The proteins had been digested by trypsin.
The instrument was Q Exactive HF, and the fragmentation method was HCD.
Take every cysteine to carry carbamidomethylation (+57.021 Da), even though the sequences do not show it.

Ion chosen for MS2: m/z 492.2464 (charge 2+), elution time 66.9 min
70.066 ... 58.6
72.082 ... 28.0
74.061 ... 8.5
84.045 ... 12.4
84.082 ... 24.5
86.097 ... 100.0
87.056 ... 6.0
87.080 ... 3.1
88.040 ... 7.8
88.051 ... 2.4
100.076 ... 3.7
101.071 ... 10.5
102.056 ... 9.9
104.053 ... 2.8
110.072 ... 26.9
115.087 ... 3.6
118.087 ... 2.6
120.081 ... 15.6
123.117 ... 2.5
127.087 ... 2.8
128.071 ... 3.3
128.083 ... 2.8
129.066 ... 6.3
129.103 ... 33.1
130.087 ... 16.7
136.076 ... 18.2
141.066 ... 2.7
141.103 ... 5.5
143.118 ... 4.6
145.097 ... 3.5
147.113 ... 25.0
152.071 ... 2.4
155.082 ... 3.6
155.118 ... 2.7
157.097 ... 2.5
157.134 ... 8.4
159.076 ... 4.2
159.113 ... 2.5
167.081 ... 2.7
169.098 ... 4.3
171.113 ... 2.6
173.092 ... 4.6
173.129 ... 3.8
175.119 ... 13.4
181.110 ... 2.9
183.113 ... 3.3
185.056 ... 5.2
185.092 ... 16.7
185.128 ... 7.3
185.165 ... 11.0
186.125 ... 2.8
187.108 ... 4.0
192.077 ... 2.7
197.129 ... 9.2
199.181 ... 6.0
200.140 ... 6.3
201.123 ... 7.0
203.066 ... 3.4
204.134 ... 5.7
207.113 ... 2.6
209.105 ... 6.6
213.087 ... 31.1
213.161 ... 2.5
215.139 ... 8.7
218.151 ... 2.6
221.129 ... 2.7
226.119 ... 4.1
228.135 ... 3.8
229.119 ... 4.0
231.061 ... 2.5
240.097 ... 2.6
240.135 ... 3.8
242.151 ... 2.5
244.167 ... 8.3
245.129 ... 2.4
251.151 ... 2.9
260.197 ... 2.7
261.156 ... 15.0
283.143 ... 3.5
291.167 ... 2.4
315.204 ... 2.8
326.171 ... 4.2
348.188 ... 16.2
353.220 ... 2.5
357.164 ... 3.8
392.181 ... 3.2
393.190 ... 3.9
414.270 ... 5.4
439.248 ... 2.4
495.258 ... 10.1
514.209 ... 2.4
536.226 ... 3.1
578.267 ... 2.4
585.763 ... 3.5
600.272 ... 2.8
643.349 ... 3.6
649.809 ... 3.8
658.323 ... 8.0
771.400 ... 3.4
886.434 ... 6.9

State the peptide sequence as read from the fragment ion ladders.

With m/z 492.2464 and charge 2+, the precursor has a neutral mass of 982.478 Da.

y series, reading in from the C-terminus, initial value water plus a proton (19.018):
y1 147.113: +128.095 = K
y2 204.134: +57.021 = G
y3 261.156: +57.022 = G
y4 348.188: +87.032 = S
y5 495.258: +147.070 = F
y6 658.323: +163.065 = Y
y7 771.400: +113.077 = L/I
y8 886.434: +115.034 = D
Between the last y ion and the whole peptide (MH+): 97.05 = P

The b-ion series, read from the N-terminus, with a start of 1.007 (one proton):
b2 213.087: +212.080 = possibly D + P (order not shown)
b3 326.171: +113.084 = L/I

The match is PDIYFSGGK (calculated mass 982.476 Da). Caveat: nothing in these steps tells L from I.

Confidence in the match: secure, 99%
Explained peaks: 70.066 immonium P, 84.082 immonium K-NH3, 86.097 immonium L/I, 88.040 immonium D, 120.081 immonium F, 129.103 y1-H2O, 130.087 y1-NH3, 136.076 immonium Y, 147.113 y1, 185.092 a2, 186.125 y2-H2O, 187.108 y2-NH3, 201.123 int DI-CO, 204.134 y2, 213.087 b2, 229.119 int DI, 261.156 y3, 326.171 b3, 348.188 y4, 392.181 int DIY, 495.258 y5, 658.323 y6, 771.400 y7, 886.434 y8